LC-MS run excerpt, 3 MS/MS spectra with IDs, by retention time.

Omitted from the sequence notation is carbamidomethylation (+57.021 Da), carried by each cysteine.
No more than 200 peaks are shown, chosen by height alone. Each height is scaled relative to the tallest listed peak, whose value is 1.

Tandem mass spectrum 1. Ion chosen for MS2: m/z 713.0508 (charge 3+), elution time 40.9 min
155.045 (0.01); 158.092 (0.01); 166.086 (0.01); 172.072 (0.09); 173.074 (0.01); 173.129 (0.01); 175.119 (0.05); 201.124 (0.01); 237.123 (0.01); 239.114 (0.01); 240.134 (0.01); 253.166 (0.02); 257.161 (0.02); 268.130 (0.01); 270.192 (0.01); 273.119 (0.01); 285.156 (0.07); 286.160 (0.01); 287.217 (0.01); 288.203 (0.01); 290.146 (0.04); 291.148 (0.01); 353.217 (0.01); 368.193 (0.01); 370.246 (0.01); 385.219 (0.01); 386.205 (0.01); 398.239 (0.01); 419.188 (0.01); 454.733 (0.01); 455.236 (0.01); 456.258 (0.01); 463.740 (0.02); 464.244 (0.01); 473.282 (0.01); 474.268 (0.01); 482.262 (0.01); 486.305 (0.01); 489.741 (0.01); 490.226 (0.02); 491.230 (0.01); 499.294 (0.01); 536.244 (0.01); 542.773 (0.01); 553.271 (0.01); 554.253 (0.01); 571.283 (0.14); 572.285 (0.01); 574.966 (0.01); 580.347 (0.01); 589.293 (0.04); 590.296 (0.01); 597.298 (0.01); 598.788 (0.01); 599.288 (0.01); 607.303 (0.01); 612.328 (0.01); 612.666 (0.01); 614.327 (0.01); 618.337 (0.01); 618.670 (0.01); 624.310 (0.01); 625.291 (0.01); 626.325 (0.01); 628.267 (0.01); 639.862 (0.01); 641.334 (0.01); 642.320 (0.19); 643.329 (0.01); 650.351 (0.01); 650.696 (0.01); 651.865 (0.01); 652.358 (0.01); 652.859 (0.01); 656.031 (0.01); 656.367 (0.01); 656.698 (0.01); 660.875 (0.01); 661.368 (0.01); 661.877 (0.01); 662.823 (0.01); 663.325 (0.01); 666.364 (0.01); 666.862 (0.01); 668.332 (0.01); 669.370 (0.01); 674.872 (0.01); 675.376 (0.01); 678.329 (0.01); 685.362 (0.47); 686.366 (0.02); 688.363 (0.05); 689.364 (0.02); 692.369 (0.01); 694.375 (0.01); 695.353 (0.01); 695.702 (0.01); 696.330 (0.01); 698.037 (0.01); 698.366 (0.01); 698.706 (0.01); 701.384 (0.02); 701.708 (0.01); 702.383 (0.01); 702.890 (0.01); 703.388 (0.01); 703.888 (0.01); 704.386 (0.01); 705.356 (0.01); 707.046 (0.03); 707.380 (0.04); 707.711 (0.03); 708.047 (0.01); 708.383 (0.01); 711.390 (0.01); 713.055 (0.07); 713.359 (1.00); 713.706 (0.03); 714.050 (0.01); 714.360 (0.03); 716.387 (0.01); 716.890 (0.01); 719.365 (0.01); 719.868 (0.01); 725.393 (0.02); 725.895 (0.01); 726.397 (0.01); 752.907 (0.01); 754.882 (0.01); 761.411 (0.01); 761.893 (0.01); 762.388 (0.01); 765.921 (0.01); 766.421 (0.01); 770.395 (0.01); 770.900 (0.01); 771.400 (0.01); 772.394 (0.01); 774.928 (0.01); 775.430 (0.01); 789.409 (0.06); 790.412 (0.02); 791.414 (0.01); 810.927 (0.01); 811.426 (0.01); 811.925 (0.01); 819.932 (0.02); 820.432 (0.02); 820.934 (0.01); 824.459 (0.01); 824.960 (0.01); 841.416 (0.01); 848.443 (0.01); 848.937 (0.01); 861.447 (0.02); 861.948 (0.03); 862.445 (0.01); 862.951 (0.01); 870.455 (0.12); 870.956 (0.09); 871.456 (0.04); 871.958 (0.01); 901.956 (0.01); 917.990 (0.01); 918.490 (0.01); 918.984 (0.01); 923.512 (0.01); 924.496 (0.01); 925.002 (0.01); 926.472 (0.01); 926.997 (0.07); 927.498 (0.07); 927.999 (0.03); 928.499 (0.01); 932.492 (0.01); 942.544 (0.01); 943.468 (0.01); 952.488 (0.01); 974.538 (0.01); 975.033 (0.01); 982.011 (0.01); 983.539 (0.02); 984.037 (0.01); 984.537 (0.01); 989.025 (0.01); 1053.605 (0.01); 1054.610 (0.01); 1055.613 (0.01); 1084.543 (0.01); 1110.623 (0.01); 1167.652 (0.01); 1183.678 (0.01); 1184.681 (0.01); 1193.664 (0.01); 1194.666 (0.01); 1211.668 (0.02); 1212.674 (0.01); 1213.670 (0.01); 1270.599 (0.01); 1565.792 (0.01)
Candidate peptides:
* GNLLTVLRGEGTHTVVAEDR, high, 99%
Observed mass: 2136.131 Da
Assignments: 155.045 -> b2-NH3 | 158.092 -> y1-NH3 | 172.072 -> b2 | 173.074 -> b2+i | 173.129 -> int. TV-CO | 175.119 -> y1 | 201.124 -> int. TV | 239.114 -> int. TH | 257.161 -> a3 | 268.130 -> b3-NH3 | 270.192 -> int. LR | 273.119 -> y2-NH3 | 285.156 -> b3 | 286.160 -> b3+i | 290.146 -> y2 | 291.148 -> y2+i | 370.246 -> a4 | 386.205 -> y7-H2O²⁺ | 398.239 -> b4 | 419.188 -> y3 | 454.733 -> y8-H2O²⁺ | 455.236 -> y8-H2O²⁺+i | 456.258 -> int. LRGE | 463.740 -> y8²⁺ | 464.244 -> y8²⁺+i | 482.262 -> b5-NH3 | 490.226 -> y4 | 491.230 -> y4+i | 542.773 -> y10²⁺ | 571.283 -> y5-H2O | 572.285 -> y5-H2O+i | 580.347 -> b6-H2O | 589.293 -> y5 | 590.296 -> y5+i | 618.337 -> y17³⁺ | 618.670 -> y17³⁺+i | 656.031 -> y18³⁺ | 656.367 -> y18³⁺+i | 656.698 -> y18³⁺+2i | 674.872 -> b13²⁺ | 675.376 -> b13²⁺+i | 688.363 -> y6 | 689.364 -> y6+i | 707.046 -> prec-H2O³⁺ | 707.380 -> prec-H2O³⁺+i | 707.711 -> prec-H2O³⁺+2i | 708.047 -> prec-H2O³⁺+3i | 713.055 -> prec³⁺ | 716.387 -> b14-H2O²⁺ | 716.890 -> b14-H2O²⁺+i | 725.393 -> b14²⁺ | 725.895 -> b14²⁺+i | 726.397 -> b14²⁺+2i | 765.921 -> b15-H2O²⁺ | 766.421 -> b15-H2O²⁺+i | 770.395 -> y14²⁺ | 770.900 -> y14²⁺+i | 771.400 -> y14²⁺+2i | 774.928 -> b15²⁺ | 775.430 -> b15²⁺+i | 789.409 -> y7 | 790.412 -> y7+i | 791.414 -> y7+2i | 810.927 -> y15-H2O²⁺ | 811.426 -> y15-H2O²⁺+i | 811.925 -> y15-H2O²⁺+2i | 819.932 -> y15²⁺ | 820.432 -> y15²⁺+i | 820.934 -> y15²⁺+2i | 824.459 -> b16²⁺ | 824.960 -> b16²⁺+i | 861.447 -> y16-H2O²⁺ | 861.948 -> y16-NH3²⁺ | 862.445 -> y16-NH3²⁺+i | 862.951 -> y16-NH3²⁺+2i | 870.455 -> y16²⁺ | 870.956 -> y16²⁺+i | 871.456 -> y16²⁺+2i | 871.958 -> y16²⁺+3i | 917.990 -> y17-H2O²⁺ | 918.490 -> y17-NH3²⁺ | 918.984 -> y17-NH3²⁺+i | 924.496 -> b18²⁺ | 925.002 -> b18²⁺+i | 926.472 -> y8 | 926.997 -> y17²⁺ | 927.498 -> y17²⁺+i | 927.999 -> y17²⁺+2i | 928.499 -> y17²⁺+3i | 974.538 -> y18-H2O²⁺ | 975.033 -> y18-H2O²⁺+i | 982.011 -> b19²⁺ | 983.539 -> y18²⁺ | 984.037 -> y18²⁺+i | 984.537 -> y18²⁺+2i | 1053.605 -> b10 | 1054.610 -> b10+i | 1055.613 -> b10+2i | 1084.543 -> y10 | 1110.623 -> b11 | 1183.678 -> a12 | 1184.681 -> a12+i | 1193.664 -> b12-H2O | 1194.666 -> b12-H2O+i | 1211.668 -> b12 | 1212.674 -> b12+i | 1213.670 -> b12+2i | 1270.599 -> y12

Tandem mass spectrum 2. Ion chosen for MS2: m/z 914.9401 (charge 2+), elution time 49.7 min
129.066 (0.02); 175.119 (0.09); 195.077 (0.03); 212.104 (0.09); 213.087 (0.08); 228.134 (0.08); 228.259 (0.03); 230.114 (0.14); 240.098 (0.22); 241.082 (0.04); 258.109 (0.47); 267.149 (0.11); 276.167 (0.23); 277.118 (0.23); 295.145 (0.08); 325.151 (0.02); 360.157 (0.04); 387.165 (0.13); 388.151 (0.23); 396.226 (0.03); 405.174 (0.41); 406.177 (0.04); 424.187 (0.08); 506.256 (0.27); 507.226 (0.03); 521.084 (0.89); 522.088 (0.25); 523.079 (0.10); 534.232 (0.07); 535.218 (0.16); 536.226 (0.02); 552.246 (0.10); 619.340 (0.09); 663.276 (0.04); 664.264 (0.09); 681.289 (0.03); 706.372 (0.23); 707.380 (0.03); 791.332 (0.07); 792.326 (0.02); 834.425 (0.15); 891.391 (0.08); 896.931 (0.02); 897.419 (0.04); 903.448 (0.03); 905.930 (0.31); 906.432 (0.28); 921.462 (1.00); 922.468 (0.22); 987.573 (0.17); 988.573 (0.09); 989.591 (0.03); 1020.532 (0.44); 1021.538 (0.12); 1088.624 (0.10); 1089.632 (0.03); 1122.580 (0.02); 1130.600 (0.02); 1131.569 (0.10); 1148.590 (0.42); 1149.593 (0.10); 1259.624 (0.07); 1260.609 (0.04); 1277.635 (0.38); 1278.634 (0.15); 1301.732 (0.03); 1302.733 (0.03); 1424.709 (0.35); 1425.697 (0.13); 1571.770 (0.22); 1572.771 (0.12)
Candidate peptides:
* QEFFEQVSQSITETR, high, 99%
Observed mass: 1827.866 Da
Assignments: 175.119 -> y1 | 228.134 -> int. QV | 230.114 -> a2 | 240.098 -> b2-H2O | 241.082 -> b2-NH3 | 258.109 -> b2 | 267.149 -> int. FF-CO | 276.167 -> y2 | 277.118 -> int. EF | 295.145 -> int. FF | 387.165 -> b3-H2O | 388.151 -> b3-NH3 | 405.174 -> b3 | 406.177 -> int. EFF-H2O | 424.187 -> int. EFF | 506.256 -> y4 | 534.232 -> b4-H2O | 535.218 -> b4-NH3 | 536.226 -> b4-NH3+i | 552.246 -> b4 | 619.340 -> y5 | 663.276 -> b5-H2O | 664.264 -> b5-NH3 | 681.289 -> b5 | 706.372 -> y6 | 707.380 -> y6+i | 791.332 -> b6-H2O | 834.425 -> y7 | 891.391 -> b7-NH3 | 903.448 -> y8-H2O | 905.930 -> prec-H2O²⁺ | 906.432 -> prec-H2O²⁺+i | 921.462 -> y8 | 922.468 -> y8+i | 1020.532 -> y9 | 1021.538 -> y9+i | 1131.569 -> y10-NH3 | 1148.590 -> y10 | 1149.593 -> y10+i | 1259.624 -> y11-H2O | 1260.609 -> y11-NH3 | 1277.635 -> y11 | 1278.634 -> y11+i | 1424.709 -> y12 | 1571.770 -> y13 | 1572.771 -> y13+i

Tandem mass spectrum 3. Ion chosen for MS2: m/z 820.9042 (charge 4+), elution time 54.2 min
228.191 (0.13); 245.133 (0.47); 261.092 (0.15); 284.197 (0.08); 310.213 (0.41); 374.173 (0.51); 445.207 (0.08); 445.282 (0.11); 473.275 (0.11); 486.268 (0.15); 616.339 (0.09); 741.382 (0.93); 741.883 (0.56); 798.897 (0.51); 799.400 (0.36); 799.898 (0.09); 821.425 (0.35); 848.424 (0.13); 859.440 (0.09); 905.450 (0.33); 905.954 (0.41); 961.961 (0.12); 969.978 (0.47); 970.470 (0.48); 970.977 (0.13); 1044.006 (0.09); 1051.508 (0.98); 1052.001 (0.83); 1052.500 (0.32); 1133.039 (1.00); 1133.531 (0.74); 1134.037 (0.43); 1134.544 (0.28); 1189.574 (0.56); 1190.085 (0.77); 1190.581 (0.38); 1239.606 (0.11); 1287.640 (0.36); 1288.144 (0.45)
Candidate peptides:
* LMELGYPVLYYENVDGGHAASANLAETARR, fairly high, 90%
Observed mass: 3279.588 Da
Assignments: 245.133 -> b2 | 261.092 -> int. ME | 310.213 -> int. PVL | 374.173 -> b3 | 473.275 -> int. YPVL | 741.382 -> y15²⁺ | 741.883 -> y15²⁺+i | 798.897 -> y16²⁺ | 799.400 -> y16²⁺+i | 799.898 -> y16²⁺+2i | 848.424 -> y17²⁺ | 905.450 -> y18²⁺ | 905.954 -> y18²⁺+i | 969.978 -> y19²⁺ | 1051.508 -> y20²⁺ | 1052.001 -> y20²⁺+i | 1052.500 -> y20²⁺+2i | 1133.039 -> y21²⁺ | 1133.531 -> y21²⁺+i | 1134.037 -> y21²⁺+2i | 1134.544 -> y21²⁺+3i | 1189.574 -> y22²⁺ | 1190.085 -> y22²⁺+i | 1190.581 -> y22²⁺+2i | 1287.640 -> y24²⁺ | 1288.144 -> y24²⁺+i

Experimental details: The sample material stems from Caulobacter vibrioides. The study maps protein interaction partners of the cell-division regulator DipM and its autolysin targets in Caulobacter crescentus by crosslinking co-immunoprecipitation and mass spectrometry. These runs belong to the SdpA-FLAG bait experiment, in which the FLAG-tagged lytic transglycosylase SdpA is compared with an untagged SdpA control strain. Sample conditions: strain: NA1000 derivative; material: cells; extract: anti-FLAG co-immunoprecipitation after formaldehyde crosslinking. The proteins had been digested by trypsin. Instrument = Q Exactive Plus; fragmentation = HCD.